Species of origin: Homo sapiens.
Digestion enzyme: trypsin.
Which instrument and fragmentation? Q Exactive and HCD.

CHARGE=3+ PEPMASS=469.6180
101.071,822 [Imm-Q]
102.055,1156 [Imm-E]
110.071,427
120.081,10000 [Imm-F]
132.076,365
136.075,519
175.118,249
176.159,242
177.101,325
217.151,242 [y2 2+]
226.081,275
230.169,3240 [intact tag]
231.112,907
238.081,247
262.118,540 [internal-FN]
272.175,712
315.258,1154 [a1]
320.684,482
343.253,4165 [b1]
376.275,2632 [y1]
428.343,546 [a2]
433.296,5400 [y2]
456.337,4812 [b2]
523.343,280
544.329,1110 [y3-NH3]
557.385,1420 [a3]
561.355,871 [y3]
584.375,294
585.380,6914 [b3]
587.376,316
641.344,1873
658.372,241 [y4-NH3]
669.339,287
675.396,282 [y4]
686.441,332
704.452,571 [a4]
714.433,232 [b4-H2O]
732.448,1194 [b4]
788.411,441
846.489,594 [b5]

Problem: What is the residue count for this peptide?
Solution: 8 residues long.

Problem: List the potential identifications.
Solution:
1. (+229.16)-LLEFNQGK(+229.16) [almost certain]